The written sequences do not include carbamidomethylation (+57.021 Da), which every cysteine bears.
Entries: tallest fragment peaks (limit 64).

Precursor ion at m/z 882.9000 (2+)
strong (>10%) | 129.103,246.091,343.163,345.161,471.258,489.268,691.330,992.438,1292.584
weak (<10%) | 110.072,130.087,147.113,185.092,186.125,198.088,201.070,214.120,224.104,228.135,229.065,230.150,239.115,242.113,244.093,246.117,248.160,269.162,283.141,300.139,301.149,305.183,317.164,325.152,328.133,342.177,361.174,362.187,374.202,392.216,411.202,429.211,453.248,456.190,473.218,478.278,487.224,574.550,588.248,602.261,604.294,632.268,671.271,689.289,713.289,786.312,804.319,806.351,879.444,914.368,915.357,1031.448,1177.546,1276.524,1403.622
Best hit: MNVQN(+0.98)GKWDSDPSGTK
Certainty: very high
Modified residues: deamidation on N5; Formula: C73H113N21O28S; Theoretical neutral mass: 1763.7785 Da; Error: +4.0 ppm; Intensity explained: 82%; Backbone bonds with an ion: 13 of 15; Taxon: Homo sapiens; Residues the ladder does not order: M1-N2, G6-K7
Marked peaks:
* 489.268 = y5+
* 246.091 = b2+
* 345.161 = b3+
* 129.103 = y1-H2O+
* 471.258 = y5-H2O+
* 992.438 = y9+
* 343.163 = int. VQN(+0.98)
* 691.330 = y7+
* 1292.584 = y12+
* 305.183 = y3+
* 1177.546 = y11+
* 186.125 = int. GK
* 229.065 = b2-NH3+
* 806.351 = y8+
* 392.216 = y4+
* 1276.524 = b11+
* 248.160 = y2+
* 214.120 = int. NV
* 147.113 = y1+
* 342.177 = int. NVQ
* 604.294 = y6+
* 130.087 = y1-NH3+
* 1403.622 = y13-NH3+
* 374.202 = y4-H2O+
* 228.135 = int. VQ
* 473.218 = b4+
* 224.104 = int. PSG-H2O
* 429.211 = int. QN(+0.98)GK
* 588.248 = b5+
* 185.092 = int. PS
* 242.113 = int. PSG
* 230.150 = y2-H2O+
* 301.149 = int. N(+0.98)GK
* 456.190 = b4-NH3+
* 328.133 = b3-NH3+
* 317.164 = a3+
* 244.093 = int. QN(+0.98)

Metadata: The sample under study is from Homo sapiens. How were the ions fragmented? By HCD.